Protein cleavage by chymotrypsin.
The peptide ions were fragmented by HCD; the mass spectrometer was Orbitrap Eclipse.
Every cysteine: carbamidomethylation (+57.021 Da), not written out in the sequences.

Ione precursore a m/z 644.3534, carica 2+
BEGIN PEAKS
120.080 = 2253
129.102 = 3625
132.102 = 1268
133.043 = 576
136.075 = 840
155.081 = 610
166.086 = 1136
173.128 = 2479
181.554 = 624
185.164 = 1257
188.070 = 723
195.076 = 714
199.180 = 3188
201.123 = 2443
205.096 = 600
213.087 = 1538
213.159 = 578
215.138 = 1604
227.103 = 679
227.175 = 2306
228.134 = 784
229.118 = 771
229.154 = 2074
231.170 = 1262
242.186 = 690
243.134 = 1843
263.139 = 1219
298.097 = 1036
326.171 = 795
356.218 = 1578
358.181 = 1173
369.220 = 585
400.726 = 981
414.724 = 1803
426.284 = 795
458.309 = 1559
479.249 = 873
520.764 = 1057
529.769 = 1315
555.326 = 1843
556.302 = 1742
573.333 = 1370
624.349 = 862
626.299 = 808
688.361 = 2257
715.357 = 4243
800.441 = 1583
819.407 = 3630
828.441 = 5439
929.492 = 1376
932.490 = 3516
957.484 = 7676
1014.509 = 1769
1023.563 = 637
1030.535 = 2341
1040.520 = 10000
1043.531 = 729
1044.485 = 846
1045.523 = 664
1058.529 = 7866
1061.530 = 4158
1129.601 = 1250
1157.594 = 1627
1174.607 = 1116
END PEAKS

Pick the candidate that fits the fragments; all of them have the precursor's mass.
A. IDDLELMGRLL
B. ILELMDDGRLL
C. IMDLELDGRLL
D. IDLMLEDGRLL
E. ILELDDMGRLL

B. Per candidate, the matched b and y ions number 5 for A, 12 for B, 6 for C, 7 for D and 9 for E.

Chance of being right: 99%
Interpreted peaks: 132.102 y1, 458.309 y4, 573.333 y5, 688.361 y6, 819.407 y7, 932.490 y8, 1061.530 y9, 1174.607 y10, 227.175 b2, 356.218 b3, 715.357 b6, 1043.531 b9, 555.326 y5-18, 556.302 y5-17, 1044.485 y9-17, 1157.594 y10-17, 199.180 a2